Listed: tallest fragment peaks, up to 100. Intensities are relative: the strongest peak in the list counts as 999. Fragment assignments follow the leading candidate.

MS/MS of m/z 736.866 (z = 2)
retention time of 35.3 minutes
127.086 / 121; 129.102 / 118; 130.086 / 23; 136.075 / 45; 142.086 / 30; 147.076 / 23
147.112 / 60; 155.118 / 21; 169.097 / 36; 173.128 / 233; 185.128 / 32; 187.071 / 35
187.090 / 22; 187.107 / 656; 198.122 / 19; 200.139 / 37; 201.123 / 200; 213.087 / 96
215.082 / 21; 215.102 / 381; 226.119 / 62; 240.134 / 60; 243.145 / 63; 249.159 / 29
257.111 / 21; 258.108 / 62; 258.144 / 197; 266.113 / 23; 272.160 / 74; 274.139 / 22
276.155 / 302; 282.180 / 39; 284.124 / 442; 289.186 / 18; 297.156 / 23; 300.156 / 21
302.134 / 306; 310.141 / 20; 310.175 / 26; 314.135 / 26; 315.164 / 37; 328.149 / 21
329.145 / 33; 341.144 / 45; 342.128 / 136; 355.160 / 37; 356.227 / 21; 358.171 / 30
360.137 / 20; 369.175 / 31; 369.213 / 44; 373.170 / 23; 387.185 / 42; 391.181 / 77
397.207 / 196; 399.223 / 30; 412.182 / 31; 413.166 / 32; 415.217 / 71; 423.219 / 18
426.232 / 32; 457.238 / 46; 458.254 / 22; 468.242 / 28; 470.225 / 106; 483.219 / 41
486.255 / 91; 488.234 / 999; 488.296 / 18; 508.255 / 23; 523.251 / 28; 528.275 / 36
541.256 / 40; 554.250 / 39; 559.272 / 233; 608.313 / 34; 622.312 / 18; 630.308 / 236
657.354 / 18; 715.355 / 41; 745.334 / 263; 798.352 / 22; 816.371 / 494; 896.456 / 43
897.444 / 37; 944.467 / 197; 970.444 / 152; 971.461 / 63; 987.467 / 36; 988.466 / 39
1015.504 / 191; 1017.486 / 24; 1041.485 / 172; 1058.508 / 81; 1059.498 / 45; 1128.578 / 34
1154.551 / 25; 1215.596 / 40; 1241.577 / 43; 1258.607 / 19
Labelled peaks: 147.112 -> y1 +K; 276.155 -> y2 +E; 391.181 -> y3 +D; 488.234 -> y4 +P; 559.272 -> y5 +A; 630.308 -> y6 +A; 745.334 -> y7 +D; 373.170 -> y7++; 816.371 -> y8 +A; 987.467 -> y9 +K(carb); 1058.508 -> y10 +A; 215.102 -> b2 +DV; 302.134 -> b3 +S; 415.217 -> b4 +L; 486.255 -> b5 +A; 657.354 -> b6 +K(carb); 129.102 -> y1-H2O; 130.086 -> y1-NH3; 258.144 -> y2-H2O; 470.225 -> y4-H2O; 541.256 -> y5-H2O; 970.444 -> y9-NH3; 1041.485 -> y10-NH3; 284.124 -> b3-H2O; 397.207 -> b4-H2O; 468.242 -> b5-H2O; 187.107 -> a2; 274.139 -> a3; 169.097 -> int. AP; 173.128 -> int. SL-CO; 185.128 -> int. LA; 187.071 -> int. AD; 201.123 -> int. SL; 213.087 -> int. PD; 240.134 -> int. AAP; 243.145 -> int. AK(carb); 258.108 -> int. ADA; 272.160 -> int. SLA; 329.145 -> int. ADAA; 342.128 -> int. PDE; 355.160 -> int. DAAP; 356.227 -> int. LAK(carb); 358.171 -> int. K(carb)AD; 413.166 -> int. APDE; 988.466 -> y9 isotope
Leading candidate: DVSLAK(carb)ADAAPDEK
How sure: fairly high
Modified residues: carbamylation on K6 | Formula: C61H101N17O25 | Theoretical neutral mass: 1471.7155 Da | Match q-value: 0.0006

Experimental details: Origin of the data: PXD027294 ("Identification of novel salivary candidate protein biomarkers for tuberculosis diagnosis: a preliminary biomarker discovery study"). Species sampled: Homo sapiens. Protease for the digest: trypsin. Note that the data were acquired on Q Exactive with HCD fragmentation.